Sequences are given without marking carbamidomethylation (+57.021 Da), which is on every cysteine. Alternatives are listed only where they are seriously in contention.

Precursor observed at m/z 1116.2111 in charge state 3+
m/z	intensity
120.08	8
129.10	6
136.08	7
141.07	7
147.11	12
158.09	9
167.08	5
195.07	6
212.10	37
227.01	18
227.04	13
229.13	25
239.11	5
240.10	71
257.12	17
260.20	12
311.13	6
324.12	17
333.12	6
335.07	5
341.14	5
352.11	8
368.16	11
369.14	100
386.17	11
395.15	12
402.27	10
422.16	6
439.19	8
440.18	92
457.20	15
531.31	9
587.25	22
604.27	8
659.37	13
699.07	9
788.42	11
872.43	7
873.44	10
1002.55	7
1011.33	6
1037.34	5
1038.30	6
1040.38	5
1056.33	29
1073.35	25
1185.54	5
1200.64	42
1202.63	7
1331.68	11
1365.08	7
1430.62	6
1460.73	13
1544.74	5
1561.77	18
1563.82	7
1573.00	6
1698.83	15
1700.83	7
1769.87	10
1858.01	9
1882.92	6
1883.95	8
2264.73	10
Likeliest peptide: not identified

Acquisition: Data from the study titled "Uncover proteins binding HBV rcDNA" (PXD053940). The sample is from Homo sapiens. The sample: strain: HepG2-NTCP-K7; material: cell extract; time: 5 min; extract: streptavidin bead pull-down, urea elution. The proteins had been digested by trypsin. MS2 spectra: HCD, acquired on Orbitrap Exploris 480.